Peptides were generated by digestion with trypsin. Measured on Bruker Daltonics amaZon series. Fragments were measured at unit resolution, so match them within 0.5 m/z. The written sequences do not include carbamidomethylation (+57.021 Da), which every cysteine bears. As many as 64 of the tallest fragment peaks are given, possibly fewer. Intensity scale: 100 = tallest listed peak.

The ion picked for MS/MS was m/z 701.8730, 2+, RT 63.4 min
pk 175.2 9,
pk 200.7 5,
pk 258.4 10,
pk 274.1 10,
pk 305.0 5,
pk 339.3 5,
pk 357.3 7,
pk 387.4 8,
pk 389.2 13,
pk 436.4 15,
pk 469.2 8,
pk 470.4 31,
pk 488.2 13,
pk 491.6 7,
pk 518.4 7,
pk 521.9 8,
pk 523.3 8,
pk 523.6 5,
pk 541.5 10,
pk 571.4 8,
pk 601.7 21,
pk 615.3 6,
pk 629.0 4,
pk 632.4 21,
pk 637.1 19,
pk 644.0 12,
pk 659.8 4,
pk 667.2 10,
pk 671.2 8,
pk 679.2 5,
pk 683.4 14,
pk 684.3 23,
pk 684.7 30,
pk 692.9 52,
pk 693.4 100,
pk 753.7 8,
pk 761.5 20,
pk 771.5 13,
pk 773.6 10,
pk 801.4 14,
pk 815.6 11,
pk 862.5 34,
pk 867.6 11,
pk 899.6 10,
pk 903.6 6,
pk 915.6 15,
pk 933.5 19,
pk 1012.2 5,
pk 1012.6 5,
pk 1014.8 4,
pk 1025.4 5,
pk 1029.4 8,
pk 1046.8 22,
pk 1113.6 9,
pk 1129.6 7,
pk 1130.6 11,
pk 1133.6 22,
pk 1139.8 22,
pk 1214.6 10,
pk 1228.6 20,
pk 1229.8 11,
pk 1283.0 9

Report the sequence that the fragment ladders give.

From precursor m/z 701.8730 and charge 2+, the neutral mass comes to 1401.731 Da.

y series, read from the C-terminus, starting from water plus a proton (19.018):
y1 175.2: +156.2 = R
y3 389.2: +214.0 = a mass that would fit D + V, or L/I + T
y4 518.4: +129.2 = E
y5 632.4: +114.0 = N
y6 761.5: +129.1 = E
y7 862.5: +101.0 = T
y8 933.5: +71.0 = A
Interval from the last y ion to the full peptide (MH+): 469.2 = a gap, left open

b ions in order from the N-terminus, measured from a proton (1.007):
b ion 357.3: +356.3 = a gap, left open
b ion 470.4: +113.1 = L/I
b ion 541.5: +71.1 = A
b ion 771.5: +230.0 = a mass that would fit D + D, or E + T, or M + V
b ion 1129.6: +358.1 = a gap, left open
b ion 1228.6: +99.0 = V
What remains between the final b ion and the whole peptide (MH+, less water)? 156.1 = R

Between the cleavages of b 1129.6 and y 389.2, by the precursor mass: 115.1 = D

Sequence with mass gaps: {356.3}LATENEDVR. I and L are not distinguished.

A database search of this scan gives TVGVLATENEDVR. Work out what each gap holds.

TVGV weighs 356.206, for the gap of 356.3.
The whole peptide comes to 1401.710 Da, against 1401.731 measured.

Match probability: 0.99
Labelled peaks: y1 (175.2); b4-18 (339.3); b4 (357.3); y3 (389.2); b5 (470.4); y4 (518.4); b6 (541.5); y5-17 (615.3); y5 (632.4); prec-18^2 (692.9); y6 (761.5); b8 (771.5); y7 (862.5); b9-18 (867.6); y8-18 (915.6); y8 (933.5); b11 (1129.6); b12 (1228.6); b12 isotope (1229.8)